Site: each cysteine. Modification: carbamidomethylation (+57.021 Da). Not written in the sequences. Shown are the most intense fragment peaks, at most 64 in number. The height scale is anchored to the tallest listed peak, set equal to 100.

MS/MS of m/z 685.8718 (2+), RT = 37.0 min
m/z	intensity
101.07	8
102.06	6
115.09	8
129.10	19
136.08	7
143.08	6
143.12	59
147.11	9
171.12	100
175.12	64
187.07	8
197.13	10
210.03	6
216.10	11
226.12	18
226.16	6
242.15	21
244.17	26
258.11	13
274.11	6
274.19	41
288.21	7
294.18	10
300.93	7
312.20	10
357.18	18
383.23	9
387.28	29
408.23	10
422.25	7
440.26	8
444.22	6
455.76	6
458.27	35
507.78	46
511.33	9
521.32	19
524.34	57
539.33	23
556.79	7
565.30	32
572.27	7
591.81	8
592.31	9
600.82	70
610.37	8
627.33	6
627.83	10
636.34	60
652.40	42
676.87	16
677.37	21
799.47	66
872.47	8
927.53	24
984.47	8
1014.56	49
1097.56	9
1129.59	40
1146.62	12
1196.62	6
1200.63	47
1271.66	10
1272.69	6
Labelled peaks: 175.12 [y1 +R], 274.19 [y2 +V], 387.28 [y3 +I], 524.34 [y4 +H], 652.40 [y5 +Q], 799.47 [y6 +F], 927.53 [y7 +Q], 1014.56 [y8 +S], 507.78 [y8++], 1129.59 [y9 +D], 565.30 [y9++], 1200.63 [y10 +A], 600.82 [y10++], 1271.66 [y11 +A], 636.34 [y11++], 171.12 [b2 +VA], 242.15 [b3 +A], 357.18 [b4 +D], 444.22 [b5 +S], 572.27 [b6 +Q], 984.47 [b9 +FQH], 1097.56 [b10 +I], 1196.62 [b11 +V], 455.76 [y7-NH3++], 556.79 [y9-NH3++], 591.81 [y10-H2O++], 627.33 [y11-H2O++], 143.12 [a2], 676.87 [precursor-H2O++], 115.09 [internal AA-CO], 143.08 [internal AA], 187.07 [internal AD], 216.10 [internal SQ], 258.11 [internal AAD], 274.11 [internal ADS], 101.07 [imm. Q], 592.31 [y10-H2O++ M+1], 677.37 [precursor-H2O++ M+1]
Putative peptide: VAADSQFQHIVR (99%)
Modifications: none
Chemical formula: C60H95N19O18
Monoisotopic mass: 1369.7102 Da
Mass error: +13.7 ppm
Backbone bonds with an ion: 11 of 11
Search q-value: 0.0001
Precursor neutral mass: 1369.729 Da

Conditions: Sample details: material: bacterial cells; medium: meat simulation medium; time: exponential growth phase. Cleaved with trypsin. The instrument in this experiment was Q Exactive HF-X; ions were fragmented by HCD.